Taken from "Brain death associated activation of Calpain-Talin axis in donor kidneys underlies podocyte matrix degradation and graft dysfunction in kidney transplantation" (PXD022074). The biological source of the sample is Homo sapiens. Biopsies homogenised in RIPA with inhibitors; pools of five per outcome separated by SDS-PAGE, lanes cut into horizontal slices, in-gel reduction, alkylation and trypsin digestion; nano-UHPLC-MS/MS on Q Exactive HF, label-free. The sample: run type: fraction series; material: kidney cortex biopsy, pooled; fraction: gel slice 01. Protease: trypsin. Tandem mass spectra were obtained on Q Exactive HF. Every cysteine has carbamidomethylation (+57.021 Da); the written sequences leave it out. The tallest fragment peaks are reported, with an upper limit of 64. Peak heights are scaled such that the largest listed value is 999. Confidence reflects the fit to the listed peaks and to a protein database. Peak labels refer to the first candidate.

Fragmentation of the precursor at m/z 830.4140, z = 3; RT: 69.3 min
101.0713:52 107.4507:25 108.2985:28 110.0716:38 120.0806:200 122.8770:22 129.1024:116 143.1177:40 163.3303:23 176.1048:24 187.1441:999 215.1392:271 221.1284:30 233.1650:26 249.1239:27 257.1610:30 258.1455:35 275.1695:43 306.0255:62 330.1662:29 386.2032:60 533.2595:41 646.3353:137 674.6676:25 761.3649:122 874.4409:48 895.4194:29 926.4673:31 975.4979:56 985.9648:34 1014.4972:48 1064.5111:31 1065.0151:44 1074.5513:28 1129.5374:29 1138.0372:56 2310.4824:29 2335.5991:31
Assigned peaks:
275.1695 → y2
533.2595 → y4
646.3353 → y5
761.3649 → y6
874.4409 → y7
975.4979 → y8
1074.5513 → y9
1064.5111 → y18++
1138.0372 → y19++
215.1392 → b2
129.1024 → y1-H2O
257.1610 → y2-H2O
258.1455 → y2-NH3
386.2032 → y3-H2O
1129.5374 → y19-NH3++
187.1441 → a2
221.1284 → internal-FT-CO
249.1239 → internal-FT
330.1662 → internal-TLD
101.0713 → Imm-Q
110.0716 → Imm-H
120.0806 → Imm-F
1065.0151 → y18++ iso1
Matches: {"TLFTGNLEHLECVTLDIEEQK": "90%"}
Elemental formula: C108H173N27O38S
Precursor error: +1.9 ppm
Bonds covered: 9 of 20
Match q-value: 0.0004
Protein: Low-density lipoprotein receptor-related protein 2 (LRP2, P98164)
Order not fixed by the main ion series: T1-L2, T4-C12, Q20-K21